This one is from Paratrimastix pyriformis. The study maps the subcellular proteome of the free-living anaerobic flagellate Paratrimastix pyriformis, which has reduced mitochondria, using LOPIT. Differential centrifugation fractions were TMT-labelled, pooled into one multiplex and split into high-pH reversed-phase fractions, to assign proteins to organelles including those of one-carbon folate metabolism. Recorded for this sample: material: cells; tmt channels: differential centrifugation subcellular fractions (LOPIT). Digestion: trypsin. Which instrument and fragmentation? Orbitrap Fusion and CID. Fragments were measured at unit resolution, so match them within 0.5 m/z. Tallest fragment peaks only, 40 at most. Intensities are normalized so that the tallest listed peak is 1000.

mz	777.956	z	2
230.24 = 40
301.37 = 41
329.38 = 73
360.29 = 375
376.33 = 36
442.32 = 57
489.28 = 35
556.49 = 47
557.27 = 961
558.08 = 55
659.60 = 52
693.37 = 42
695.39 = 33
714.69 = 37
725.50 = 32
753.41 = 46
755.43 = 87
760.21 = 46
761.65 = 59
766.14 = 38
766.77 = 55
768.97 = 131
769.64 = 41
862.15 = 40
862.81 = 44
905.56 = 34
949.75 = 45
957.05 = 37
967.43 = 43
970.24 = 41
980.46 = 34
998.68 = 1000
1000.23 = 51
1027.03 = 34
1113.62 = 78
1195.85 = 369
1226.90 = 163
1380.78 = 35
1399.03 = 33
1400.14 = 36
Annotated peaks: a1+ 301.37; b1+ 329.38; y3+ 360.29; b2+ 442.32; b3+ or y10++ 557.27; a5+ 725.50; b5+ 753.41; precursor-H2O++ 768.97; b7-H2O+ 949.75; y9-H2O+ 980.46; y9+ 998.68; y10+ 1113.62; b9+ 1195.85; y11+ 1226.90; b11+ 1380.78
Rank 1: [TMT6plex]-VLDPVTIIDGQR, 0.99
Modified residues: a TMT 6/10/11-plex tag on the N-terminus
Monoisotopic mass: 1553.8980 Da
Share of listed intensity explained: 76%
Cleavages seen: 6 of 11
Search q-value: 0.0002
Precursor neutral mass: 1553.897 Da
Order taken from the database: P4-V5, T6-D9, G10-Q11